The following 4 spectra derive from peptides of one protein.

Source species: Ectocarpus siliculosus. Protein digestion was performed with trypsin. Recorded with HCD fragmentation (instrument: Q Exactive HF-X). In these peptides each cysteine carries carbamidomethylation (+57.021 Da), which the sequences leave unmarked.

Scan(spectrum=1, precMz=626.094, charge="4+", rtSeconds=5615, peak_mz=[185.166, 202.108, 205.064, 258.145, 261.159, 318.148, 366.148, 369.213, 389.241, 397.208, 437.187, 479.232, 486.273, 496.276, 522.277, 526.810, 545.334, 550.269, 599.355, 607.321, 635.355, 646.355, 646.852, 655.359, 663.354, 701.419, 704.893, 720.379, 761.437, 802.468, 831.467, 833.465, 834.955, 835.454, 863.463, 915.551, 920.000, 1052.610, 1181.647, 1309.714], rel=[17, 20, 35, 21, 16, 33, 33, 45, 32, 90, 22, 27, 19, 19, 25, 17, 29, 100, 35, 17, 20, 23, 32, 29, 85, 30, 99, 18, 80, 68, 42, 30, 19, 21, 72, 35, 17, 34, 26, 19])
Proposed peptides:
1. LAM(+15.99)FAILGM(+15.99)IVQEHITGVGVLEK (firm, 99%)
Peak identities:
550.27 → b5
704.89 → y13++
663.35 → b6
761.44 → y14++
863.46 → y16++
802.47 → y8
831.47 → y16-CH4SO++
915.55 → y9
205.06 → int. GM(+15.99)
599.36 → b6-CH4SO
1052.61 → y10
366.15 → int. AM(+15.99)F
318.15 → int. LGM(+15.99)
646.85 → y12-NH3++
389.24 → y3
701.42 → y7
833.47 → b8
545.33 → y5
655.36 → y12++
479.23 → b4
1181.65 → y11
522.28 → a5
646.36 → y12-H2O++
437.19 → int. AM(+15.99)FA
258.15 → y2-H2O
835.45 → y15++ isotope
635.36 → a6
834.96 → y15++
1309.71 → y12
486.27 → b5-CH4SO
526.81 → y10++
920.00 → y17++

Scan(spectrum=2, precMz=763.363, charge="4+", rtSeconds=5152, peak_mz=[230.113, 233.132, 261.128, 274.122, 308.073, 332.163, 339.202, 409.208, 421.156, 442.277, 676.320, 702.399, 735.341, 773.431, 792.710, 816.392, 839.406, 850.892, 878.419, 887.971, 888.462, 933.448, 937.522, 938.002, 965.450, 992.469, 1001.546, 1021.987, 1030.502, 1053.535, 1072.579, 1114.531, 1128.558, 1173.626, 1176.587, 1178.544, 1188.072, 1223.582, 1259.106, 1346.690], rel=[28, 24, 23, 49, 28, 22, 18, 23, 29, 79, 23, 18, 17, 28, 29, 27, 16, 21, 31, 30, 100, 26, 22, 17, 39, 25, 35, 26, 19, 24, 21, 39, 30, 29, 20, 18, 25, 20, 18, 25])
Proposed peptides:
1. ICM(+15.99)LAAFGQITQHFTHWNDPSGIFDK (firm, 99%)
Peak identities:
274.12 → b2
965.45 → y16++
1114.53 → y19++
878.42 → y8
421.16 → b3
1021.99 → y17++
992.47 → y9
1188.07 → y20++
676.32 → b6
409.21 → y3
332.16 → int. M(+15.99)LA
850.89 → y14++
1223.58 → y21++
1178.54 → y10
1259.11 → y22++

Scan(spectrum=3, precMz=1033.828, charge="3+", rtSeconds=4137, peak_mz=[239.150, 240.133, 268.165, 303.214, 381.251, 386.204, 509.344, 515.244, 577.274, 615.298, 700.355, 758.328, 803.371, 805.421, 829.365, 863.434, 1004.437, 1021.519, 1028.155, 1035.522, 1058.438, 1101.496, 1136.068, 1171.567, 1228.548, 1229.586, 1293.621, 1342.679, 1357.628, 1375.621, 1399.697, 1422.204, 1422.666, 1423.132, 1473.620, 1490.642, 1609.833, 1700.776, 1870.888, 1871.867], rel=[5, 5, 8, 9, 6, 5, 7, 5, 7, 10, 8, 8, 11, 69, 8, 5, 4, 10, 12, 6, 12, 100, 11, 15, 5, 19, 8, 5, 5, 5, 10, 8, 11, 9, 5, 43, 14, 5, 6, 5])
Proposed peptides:
1. KQEENEAGGDLGFDPLGLKPSNPESWER (firm, 99%)
Peak identities:
1101.50 → y9
805.42 → y14++
1490.64 → b14
1229.59 → y10
1171.57 → y22++
1609.83 → y14
1058.44 → b10
1028.16 → precursor-NH3+++
803.37 → y6
1136.07 → y21++
1399.70 → y12
615.30 → y10++
1021.52 → y18++
700.36 → y12++
829.37 → b7
758.33 → b6
268.17 → int. PLG
509.34 → int. PLGLK
577.27 → y4
381.25 → int. PLGL
1870.89 → b18
1375.62 → b13
1357.63 → y25++
1473.62 → b14-NH3
240.13 → b2-NH3
239.15 → b2-H2O
515.24 → b4
386.20 → b3
1342.68 → y11
1700.78 → b16
1228.55 → b12
1004.44 → y8

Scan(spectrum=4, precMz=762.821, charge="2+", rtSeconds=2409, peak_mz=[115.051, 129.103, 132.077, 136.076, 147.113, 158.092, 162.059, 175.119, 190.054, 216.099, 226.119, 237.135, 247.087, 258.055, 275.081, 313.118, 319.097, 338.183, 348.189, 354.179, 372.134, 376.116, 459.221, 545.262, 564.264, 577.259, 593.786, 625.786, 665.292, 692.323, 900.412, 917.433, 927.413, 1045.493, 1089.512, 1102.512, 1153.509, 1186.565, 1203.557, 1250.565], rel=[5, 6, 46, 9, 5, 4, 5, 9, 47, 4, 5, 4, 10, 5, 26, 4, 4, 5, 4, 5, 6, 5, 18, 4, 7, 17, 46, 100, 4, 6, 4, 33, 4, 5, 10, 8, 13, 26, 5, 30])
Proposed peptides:
1. NCPPEQM(+15.99)QWYR (firm, 99%)
Peak identities:
625.79 → y9++
593.79 → y9-CH4SO++
1250.57 → y9
1186.57 → y9-CH4SO
275.08 → b2
577.26 → y8++
1153.51 → y8
247.09 → a2
1089.51 → y8-CH4SO
136.08 → imm Y
175.12 → y1
372.13 → b3
258.06 → b2-NH3
338.18 → y2
545.26 → y8-CH4SO++
927.41 → y6
158.09 → y1-NH3

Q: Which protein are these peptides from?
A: Light harvesting complex protein (LHCP5, D8LDI3).

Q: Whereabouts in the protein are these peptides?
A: NCPPEQMQWYR (83-93), ICMLAAFGQITQHFTHWNDPSGIFDK (102-127), KQEENEAGGDLGFDPLGLKPSNPESWER (163-190), LAMFAILGMIVQEHITGVGVLEK (201-223).

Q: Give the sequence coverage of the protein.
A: They cover 38% of the protein, 88 of its 231 residues.